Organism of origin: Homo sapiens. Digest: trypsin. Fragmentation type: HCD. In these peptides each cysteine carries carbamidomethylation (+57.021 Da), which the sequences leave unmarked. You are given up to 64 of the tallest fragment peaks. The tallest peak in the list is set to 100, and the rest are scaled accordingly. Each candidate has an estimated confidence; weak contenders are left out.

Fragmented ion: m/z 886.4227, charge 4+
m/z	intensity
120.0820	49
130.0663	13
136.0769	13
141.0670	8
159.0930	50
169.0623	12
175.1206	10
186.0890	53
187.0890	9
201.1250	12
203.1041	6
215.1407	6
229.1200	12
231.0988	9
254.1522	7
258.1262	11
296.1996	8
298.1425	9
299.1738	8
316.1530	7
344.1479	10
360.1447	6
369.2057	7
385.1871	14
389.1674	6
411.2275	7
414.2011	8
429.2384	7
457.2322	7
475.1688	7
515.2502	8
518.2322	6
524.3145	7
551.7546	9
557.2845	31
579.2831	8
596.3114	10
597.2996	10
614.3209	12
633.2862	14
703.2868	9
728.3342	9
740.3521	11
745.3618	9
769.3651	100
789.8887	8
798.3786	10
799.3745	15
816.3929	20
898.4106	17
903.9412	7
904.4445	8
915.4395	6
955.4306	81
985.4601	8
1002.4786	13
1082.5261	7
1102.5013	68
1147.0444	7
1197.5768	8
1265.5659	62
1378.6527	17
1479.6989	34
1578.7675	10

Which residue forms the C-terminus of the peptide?
The residue is arginine (R).

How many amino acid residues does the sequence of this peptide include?
Its length is 31 residues.

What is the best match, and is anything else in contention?
ANIDTVMAWFTEEDLDLVTLYFGEPDSTGHR
Reliability: confident
Other contenders: none

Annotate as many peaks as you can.
769.3651 y7
955.4306 y9
1102.5013 y10
1265.5659 y11
186.0890 b2
159.0930 imm. W
120.0820 imm. F
1479.6989 y13
557.2845 y5
816.3929 b8
898.4106 y8
1378.6527 y12
799.3745 b8-NH3
385.1871 y7 2+
633.2862 y11 2+
1002.4786 b9
136.0769 imm. Y
229.1200 ID internal
201.1250 TV internal
169.0623 b2-NH3
614.3209 b6
258.1262 AW internal
740.3521 y13 2+
596.3114 b6-H2O
344.1479 DLD internal
175.1206 y1
1578.7675 y14
745.3618 b7
298.1425 DTV-H2O internal
551.7546 y10 2+
231.0988 TE internal
728.3342 b7-NH3
1197.5768 y21 2+
515.2502 b5
985.4601 b9-NH3
414.2011 b4
299.1738 b3
904.4445 y16 2+ isotope
789.8887 y14 2+
316.1530 DTV internal
457.2322 DLDL internal
369.2057 y3
475.1688 TEED internal
1082.5261 y19 2+
429.2384 IDTV internal
903.9412 y16 2+
1147.0444 y20 2+
203.1041 TE-CO internal
389.1674 MAW internal
360.1447 TEE internal
215.1407 TL internal